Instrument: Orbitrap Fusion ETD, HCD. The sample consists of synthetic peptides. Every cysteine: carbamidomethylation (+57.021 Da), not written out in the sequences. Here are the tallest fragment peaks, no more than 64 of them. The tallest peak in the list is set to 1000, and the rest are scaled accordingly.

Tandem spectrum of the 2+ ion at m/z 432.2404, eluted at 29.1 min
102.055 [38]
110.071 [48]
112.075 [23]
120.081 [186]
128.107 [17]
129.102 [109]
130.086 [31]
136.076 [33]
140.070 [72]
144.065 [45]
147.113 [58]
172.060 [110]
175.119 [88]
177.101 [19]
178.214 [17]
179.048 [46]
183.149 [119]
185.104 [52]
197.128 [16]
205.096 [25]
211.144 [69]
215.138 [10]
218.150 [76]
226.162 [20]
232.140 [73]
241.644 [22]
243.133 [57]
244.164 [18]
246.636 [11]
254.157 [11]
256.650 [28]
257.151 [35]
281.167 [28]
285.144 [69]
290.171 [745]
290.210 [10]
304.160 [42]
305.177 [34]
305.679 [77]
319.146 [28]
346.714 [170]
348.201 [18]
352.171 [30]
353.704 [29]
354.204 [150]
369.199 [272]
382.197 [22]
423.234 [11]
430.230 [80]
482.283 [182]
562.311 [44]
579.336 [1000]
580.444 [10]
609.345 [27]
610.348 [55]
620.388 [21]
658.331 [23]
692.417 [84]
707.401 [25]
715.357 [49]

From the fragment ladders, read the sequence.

The precursor ion at m/z 432.2404 carries charge 2+, so its neutral mass is 862.466 Da.

y series, reading in from the C-terminus, initial value water plus a proton (19.018):
y1 175.119: +156.101 = R
y2 232.140: +57.021 = G
y3 369.199: +137.059 = H
y4 482.283: +113.084 = L/I
y5 579.336: +97.053 = P
y6 692.417: +113.081 = L/I
Delta mass, final y ion to intact peptide (MH+): 171.06 = a mass that would fit G + N

Stepping through the b ions from the N-terminus, beginning from a proton (1.007):
b ion 172.060: +171.053 = a mass that would fit G + N
b ion 285.144: +113.084 = L/I
b ion 382.197: +97.053 = P

That gives [171.053 Da]LPLHGR; these steps do not settle the rest. I and L are not distinguished.

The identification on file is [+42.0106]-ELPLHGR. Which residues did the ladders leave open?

[+42.0106]-E weighs 171.053, for the gap of 171.053.
The whole peptide comes to 862.466 Da, against 862.466 measured.

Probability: 90%
Peak identities: immonium E (102.055), immonium H (110.071), a1 (144.065), b1 (172.060), y1 (175.119), int LP-CO (183.149), int LP (211.144), y2 (232.140), y4²⁺ (241.644), a2 (257.151), b2 (285.144), y5²⁺ (290.171), y6²⁺ (346.714), int PLH (348.201), y3-NH3 (352.171), a3 (354.204), y3 (369.199), b3 (382.197), precursor-H2O²⁺ (423.234), y4 (482.283), y5-NH3 (562.311), y5 (579.336), y6 (692.417)